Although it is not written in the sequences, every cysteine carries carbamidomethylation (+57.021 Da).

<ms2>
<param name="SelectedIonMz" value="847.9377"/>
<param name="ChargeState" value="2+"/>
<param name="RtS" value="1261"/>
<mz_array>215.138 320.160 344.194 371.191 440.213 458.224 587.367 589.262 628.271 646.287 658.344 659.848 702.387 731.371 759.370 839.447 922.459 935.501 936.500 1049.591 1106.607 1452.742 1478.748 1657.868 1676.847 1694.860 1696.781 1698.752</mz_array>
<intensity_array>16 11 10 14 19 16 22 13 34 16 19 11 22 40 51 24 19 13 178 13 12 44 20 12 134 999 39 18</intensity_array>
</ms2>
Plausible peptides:
  ELGASMGIPHDILWR	99%
Mods: none
Calculated monoisotopic mass: 1693.8610 Da
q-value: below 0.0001
Protein match: GMP synthase (glutamine-hydrolyzing) (Amuc_0738, B2UQ39)
Position in protein: 368-382
Ion assignments:
587.367: y4
702.387: y5
839.447: y6
936.500: y7
1049.591: y8
1106.607: y9
1452.742: y13
371.191: b4
458.224: b5
589.262: b6
646.287: b7
759.370: b8
440.213: b5-18
628.271: b7-18
215.138: a2
731.371: a8
1694.860: parent

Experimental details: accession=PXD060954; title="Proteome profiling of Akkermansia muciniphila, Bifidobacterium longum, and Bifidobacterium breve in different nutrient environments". The analysed material came from Akkermansia muciniphila ATCC BAA-835. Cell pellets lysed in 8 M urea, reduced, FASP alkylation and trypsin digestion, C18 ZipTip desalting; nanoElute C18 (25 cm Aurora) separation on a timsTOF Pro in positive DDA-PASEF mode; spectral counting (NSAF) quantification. The sample: strain: ATCC BAA-835; treatment: monoculture; medium: BHI base medium; material: cell pellet; time: 24 h. Protease: trypsin. Instrument of acquisition: timsTOF Pro.